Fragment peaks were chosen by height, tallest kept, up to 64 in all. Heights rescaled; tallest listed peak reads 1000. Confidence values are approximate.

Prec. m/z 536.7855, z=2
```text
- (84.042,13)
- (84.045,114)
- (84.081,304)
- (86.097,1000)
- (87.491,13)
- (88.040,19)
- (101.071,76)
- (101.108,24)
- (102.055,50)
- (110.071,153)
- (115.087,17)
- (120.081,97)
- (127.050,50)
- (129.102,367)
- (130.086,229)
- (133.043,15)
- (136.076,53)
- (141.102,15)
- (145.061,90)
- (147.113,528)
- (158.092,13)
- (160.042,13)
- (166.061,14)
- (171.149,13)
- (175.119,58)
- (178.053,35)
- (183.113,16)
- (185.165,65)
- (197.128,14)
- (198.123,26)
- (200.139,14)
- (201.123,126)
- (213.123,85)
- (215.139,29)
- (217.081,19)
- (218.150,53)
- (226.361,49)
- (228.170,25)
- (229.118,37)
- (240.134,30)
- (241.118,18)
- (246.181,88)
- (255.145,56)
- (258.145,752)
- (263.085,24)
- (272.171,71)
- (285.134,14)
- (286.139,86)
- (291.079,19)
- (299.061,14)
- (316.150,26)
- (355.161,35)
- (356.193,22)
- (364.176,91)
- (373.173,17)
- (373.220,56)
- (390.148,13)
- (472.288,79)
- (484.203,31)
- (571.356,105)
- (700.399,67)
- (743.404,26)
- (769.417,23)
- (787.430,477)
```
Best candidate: [+57.0215]-DISEVVTPR
Match probability: 55%
Other candidates: D[+57.0215]ISEVVTPR, probability 10%
Same sequence; the site is what is uncertain.
Observed mass: 1071.556 Da
Identified fragments for the leading candidate: {"immonium E-H2O": 84.045, "immonium L/I": 86.097, "immonium D": 88.040, "immonium E": 102.055, "a1": 145.061, "y1-NH3": 158.092, "y1": 175.119, "internal IS-H2O": 183.113, "internal IS": 201.123, "internal SE": 217.081, "internal EV": 229.118, "y2-NH3": 255.145, "a2": 258.145, "y2": 272.171, "b2": 286.139, "internal SEV": 316.150, "b3-H2O": 355.161, "y3-NH3": 356.193, "b3": 373.173, "y3": 373.220, "y4": 472.288, "b4-H2O": 484.203, "y5": 571.356, "y6": 700.399, "y7-H2O": 769.417, "y7": 787.430}

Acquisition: Material from Homo sapiens was analysed. Conditions of this sample: material: Achilles tendon biopsy; clinical group: acute Achilles tendon rupture; method: C18 nanoLC, Q Exactive HF, data-dependent HCD. Digestion was done with trypsin. Fragmentation by HCD.